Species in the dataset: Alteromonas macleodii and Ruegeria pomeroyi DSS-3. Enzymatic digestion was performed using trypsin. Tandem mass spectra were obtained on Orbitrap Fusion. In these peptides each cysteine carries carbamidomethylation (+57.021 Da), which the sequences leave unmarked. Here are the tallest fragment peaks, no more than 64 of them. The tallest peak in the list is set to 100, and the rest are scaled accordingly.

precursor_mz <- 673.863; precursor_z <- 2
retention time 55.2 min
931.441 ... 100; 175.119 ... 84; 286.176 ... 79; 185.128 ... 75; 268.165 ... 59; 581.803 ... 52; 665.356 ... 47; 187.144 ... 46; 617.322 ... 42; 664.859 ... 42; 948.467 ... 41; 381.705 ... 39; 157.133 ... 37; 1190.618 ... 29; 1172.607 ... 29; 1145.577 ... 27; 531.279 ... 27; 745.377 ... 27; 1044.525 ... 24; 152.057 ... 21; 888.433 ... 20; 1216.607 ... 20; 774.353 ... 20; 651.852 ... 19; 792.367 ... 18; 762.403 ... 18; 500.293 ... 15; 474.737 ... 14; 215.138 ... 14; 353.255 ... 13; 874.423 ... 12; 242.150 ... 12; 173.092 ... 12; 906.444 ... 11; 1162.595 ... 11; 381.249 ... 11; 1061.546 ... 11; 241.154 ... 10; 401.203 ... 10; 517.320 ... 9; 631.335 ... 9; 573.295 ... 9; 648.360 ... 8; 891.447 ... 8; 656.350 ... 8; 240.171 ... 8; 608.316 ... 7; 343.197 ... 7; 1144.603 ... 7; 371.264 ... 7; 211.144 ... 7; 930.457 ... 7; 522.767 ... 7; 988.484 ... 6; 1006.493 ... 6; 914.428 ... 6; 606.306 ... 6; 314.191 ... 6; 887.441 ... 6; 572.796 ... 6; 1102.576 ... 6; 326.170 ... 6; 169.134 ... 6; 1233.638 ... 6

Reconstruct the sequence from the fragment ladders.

Precursor: m/z 673.863; charge: 2+; neutral mass: 1345.711 Da.

Series: y; read from: C-terminus; start: water plus a proton (19.018):
y1 175.119: +156.101 = R
y? 517.320: +342.201 = an unread stretch
y? 648.360: +131.040 = M
y? 762.403: +114.043 = N
y? 891.447: +129.044 = E
y? 948.467: +57.020 = G
y? 1061.546: +113.079 = L/I
y? 1162.595: +101.049 = T
y? 1233.638: +71.043 = A
From the last y ion to the whole peptide (MH+): 113.08 = L/I

b series | from N-terminus | start H+ (1.007):
b2 185.128: +184.121 = a gap, perhaps A + L/I
b3 286.176: +101.048 = T
b? 1172.607: +886.431 = an unread stretch
From the final b ion to the whole peptide (MH+ minus water): 156.10 = R

Together the steps give LATLGENM<342.201>R, with each open stretch written as its mass. L = Leu or Ile.

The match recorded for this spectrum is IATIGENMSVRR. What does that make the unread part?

SVR accounts for the 342.201 gap (calc. 342.202).
The whole peptide comes to 1345.714 Da, against 1345.711 measured.

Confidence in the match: very strong
Matched peaks:
ion	m/z
y1	175.119
y4	517.320
y5	648.360
y6	762.403
y6²⁺	381.705
y7	891.447
y8	948.467
y8²⁺	474.737
y9	1061.546
y9²⁺	531.279
y10	1162.595
y10²⁺	581.803
y11	1233.638
y11²⁺	617.322
b2	185.128
b3	286.176
b11	1172.607
y2-NH3	314.191
y4-NH3	500.293
y5-NH3	631.335
y6-NH3	745.377
y7-NH3	874.423
y8-H2O	930.457
y8-NH3	931.441
y9-NH3	1044.525
y9-NH3²⁺	522.767
y10-NH3	1145.577
y10-H2O²⁺	572.796
y10-NH3²⁺	573.295
y11-NH3	1216.607
y11-H2O²⁺	608.316
b3-H2O	268.165
b4-H2O	381.249
a2	157.133
prec-H2O²⁺	664.859
prec-NH3²⁺	665.356
int AT	173.092
int TI-CO	187.144
int TI	215.138
int ATIG	343.197
int TIGE	401.203